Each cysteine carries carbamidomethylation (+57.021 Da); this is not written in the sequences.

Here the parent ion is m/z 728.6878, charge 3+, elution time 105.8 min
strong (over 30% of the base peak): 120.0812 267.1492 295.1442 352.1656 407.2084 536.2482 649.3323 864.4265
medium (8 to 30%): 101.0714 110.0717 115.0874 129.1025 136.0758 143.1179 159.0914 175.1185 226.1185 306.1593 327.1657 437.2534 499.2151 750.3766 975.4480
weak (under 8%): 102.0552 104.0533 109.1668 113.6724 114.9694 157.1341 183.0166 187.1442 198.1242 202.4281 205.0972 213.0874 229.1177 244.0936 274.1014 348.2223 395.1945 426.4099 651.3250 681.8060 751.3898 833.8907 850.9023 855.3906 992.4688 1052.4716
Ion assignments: 101.0714 (Q immonium); 102.0552 (E immonium); 104.0533 (M immonium); 120.0812 (F immonium); 175.1185 (y1); 198.1242 (int(PQ-CO)); 205.0972 (int(FG)); 226.1185 (int(PQ)); 229.1177 (int(DL)); 244.0936 (int(DQ)); 267.1492 (a2); 274.1014 (int(TGD)); 295.1442 (b2); 306.1593 (y2); 327.1657 (int(PQT)); 352.1656 (b3); 407.2084 (y3); 499.2151 (int(PQTGD)); 536.2482 (y4); 649.3323 (y5); 750.3766 (y6); 850.9023 (y15-H2O^2); 864.4265 (y7); 975.4480 (y8-NH3)
Best match: FFGLPQTGDLDQNTIETMR as its M+1 isotope (0.90)
Chemical formula: C95H147N25O32S; Theoretical neutral mass: 2182.0365 Da; Cleavages seen: 9 of 18; Protein's organism: Homo sapiens; Measured neutral mass: 2183.042 Da (M+1 peak); Stretches of unproven order: L4-Q12

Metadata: Taxonomy: Homo sapiens. Sample details: material: cerebrospinal fluid; method: label-free nanoLC-MS/MS, Q Exactive DDA Top12. The method of fragmentation was HCD.